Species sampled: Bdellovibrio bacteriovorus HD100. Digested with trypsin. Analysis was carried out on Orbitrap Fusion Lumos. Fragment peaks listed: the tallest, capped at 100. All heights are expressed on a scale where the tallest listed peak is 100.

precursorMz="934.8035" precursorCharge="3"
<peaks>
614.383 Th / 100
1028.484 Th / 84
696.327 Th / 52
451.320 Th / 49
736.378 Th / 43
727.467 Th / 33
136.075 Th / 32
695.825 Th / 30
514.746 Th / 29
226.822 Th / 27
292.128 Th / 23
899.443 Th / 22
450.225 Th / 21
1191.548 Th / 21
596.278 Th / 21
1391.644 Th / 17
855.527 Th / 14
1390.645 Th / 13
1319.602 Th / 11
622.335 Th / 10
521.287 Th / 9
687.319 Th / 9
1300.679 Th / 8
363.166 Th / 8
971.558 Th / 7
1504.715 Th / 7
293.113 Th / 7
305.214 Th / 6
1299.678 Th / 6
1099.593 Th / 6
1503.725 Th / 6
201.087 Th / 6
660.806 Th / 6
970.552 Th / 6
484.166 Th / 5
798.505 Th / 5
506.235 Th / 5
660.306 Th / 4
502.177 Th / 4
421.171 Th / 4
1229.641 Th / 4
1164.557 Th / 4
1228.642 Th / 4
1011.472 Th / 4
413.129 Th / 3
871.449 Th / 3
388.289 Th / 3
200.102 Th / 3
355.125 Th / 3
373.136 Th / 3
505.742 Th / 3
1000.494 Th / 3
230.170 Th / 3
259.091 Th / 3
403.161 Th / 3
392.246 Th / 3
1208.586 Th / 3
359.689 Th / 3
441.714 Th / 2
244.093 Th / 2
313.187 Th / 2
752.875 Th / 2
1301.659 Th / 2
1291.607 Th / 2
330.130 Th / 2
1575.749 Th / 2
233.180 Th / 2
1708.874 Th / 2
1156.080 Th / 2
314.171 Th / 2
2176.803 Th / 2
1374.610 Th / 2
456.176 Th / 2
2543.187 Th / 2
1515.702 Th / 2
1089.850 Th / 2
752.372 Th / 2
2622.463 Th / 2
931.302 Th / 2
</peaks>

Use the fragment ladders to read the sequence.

Given a precursor m/z of 934.8035 and a charge of 3+, the neutral mass equals 2801.389 Da.

y ladder, read from the C-terminal end, beginning with water plus a proton (19.018):
y1 451.320: +432.302 = K(+304.21)
y2 614.383: +163.063 = Y
y3 727.467: +113.084 = L/I
y4 798.505: +71.038 = A
y5 855.527: +57.022 = G
y6 970.552: +115.025 = D
y7 1099.593: +129.041 = E
y8 1228.642: +129.049 = E
y9 1299.678: +71.036 = A
From the end of the y ladder to the whole peptide (MH+): 1502.72 = unidentified residues

From the N-terminus, the b series, with one proton (1.007) as its origin:
b1 392.246: +391.239 = S with the terminal +304.21
b2 521.287: +129.041 = E
b3 622.335: +101.048 = T
b4 736.378: +114.043 = N
b5 899.443: +163.065 = Y
b6 1028.484: +129.041 = E
b7 1191.548: +163.064 = Y
b8 1319.602: +128.054 = Q
b9 1390.645: +71.043 = A
b10 1503.725: +113.080 = L/I

The assignment is (+304.21)-SETNYEYQAIAEEDGAIYK(+304.21), and calculation gives its mass as 2801.389 Da. The masses do not tell L from I, so that choice is not read from the ladders.

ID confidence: 0.99
Interpreted peaks: 451.320 [y1], 614.383 [y2], 727.467 [y3], 798.505 [y4], 855.527 [y5], 970.552 [y6], 1099.593 [y7], 1228.642 [y8], 1299.678 [y9], 392.246 [b1], 521.287 [b2], 622.335 [b3], 736.378 [b4], 899.443 [b5], 1028.484 [b6], 1191.548 [b7], 1319.602 [b8], 1390.645 [b9], 1503.725 [b10], 871.449 [a5], 1000.494 [a6], 1291.607 [a8], 200.102 [internal QA], 201.087 [internal AE], 244.093 [internal DGA], 259.091 [internal EE], 292.128 [internal YQ], 293.113 [internal YE], 313.187 [internal QAI], 314.171 [internal IAE], 330.130 [internal AEE], 363.166 [internal YQA], 373.136 [internal EDGA], 403.161 [internal EYQ-H2O], 421.171 [internal EYQ], 456.176 [internal YEY], 136.075 [immonium Y], 305.214 [cleaved tag], 1229.641 [y8 iso1], 1300.679 [y9 iso1], 1391.644 [b9 iso1], 1504.715 [b10 iso1]